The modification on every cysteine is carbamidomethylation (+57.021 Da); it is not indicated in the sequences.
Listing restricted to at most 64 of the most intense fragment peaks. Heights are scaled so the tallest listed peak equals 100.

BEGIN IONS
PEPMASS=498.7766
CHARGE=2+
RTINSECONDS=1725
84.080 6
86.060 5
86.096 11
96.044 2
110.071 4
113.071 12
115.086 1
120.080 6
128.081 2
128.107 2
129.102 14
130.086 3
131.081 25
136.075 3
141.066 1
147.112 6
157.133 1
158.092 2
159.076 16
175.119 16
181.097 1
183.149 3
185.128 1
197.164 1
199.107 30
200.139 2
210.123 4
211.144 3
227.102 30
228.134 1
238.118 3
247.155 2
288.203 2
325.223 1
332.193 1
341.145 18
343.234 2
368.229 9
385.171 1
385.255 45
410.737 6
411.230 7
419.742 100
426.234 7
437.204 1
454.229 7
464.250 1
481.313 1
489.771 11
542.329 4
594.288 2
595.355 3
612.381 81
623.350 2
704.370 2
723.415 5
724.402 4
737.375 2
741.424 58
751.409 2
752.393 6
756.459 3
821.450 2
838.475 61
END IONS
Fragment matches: 175.119 [y(1)+]; 288.203 [y(2)+]; 385.255 [y(3)+]; 612.381 [y(5)+]; 741.424 [y(6)+]; 838.475 [y(7)+]; 419.742 [y(7)++]; 159.076 [b(2)+]; 385.171 [b(4)+]; 158.092 [y(1)-NH3+]; 368.229 [y(3)-NH3+]; 481.313 [y(4)-NH3+]; 595.355 [y(5)-NH3+]; 723.415 [y(6)-H2O+]; 724.402 [y(6)-NH3+]; 821.450 [y(7)-NH3+]; 410.737 [y(7)-H2O++]; 411.230 [y(7)-NH3++]; 141.066 [b(2)-H2O+]; 238.118 [b(3)-H2O+]; 594.288 [b(6)-H2O+]; 131.081 [a(2)+]; 228.134 [a(3)+]; 489.771 [precursor-H2O++]; 181.097 [int TP-H2O]; 183.149 [int LP-CO]; 199.107 [int TP]; 211.144 [int LP]; 227.102 [int PE]; 341.145 [int PEN]; 454.229 [int PENL]; 86.096 [imm(L/I)]
Candidate: GTPENLPIR (0.99)
Chemical formula: C43H73N13O14; Calculated monoisotopic mass: 995.5400 Da; Backbone bonds with an ion: 6 of 8; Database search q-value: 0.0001; Residues the ladder does not order: G1-T2, N5-L6
Likely also present: KITLPIANK (2+, m/z 499.32): 147.112 [y(1)+]; 332.193 [y(3)+]; 343.234 [b(3)+]; 542.329 [y(5)+]; 756.459 [y(7)+]

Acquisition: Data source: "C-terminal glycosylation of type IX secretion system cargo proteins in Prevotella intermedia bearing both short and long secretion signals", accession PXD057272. The sample analysed here came from Prevotella intermedia ATCC 25611 = DSM 20706. Recorded for this sample: strain: ATCC 25611; medium: brain-heart infusion and tryptic soy broth with hemin, vitamin K and cysteine; time: 24 h growth. Digestion enzyme: trypsin. The mass spectrometer used for acquisition was Orbitrap Fusion Lumos.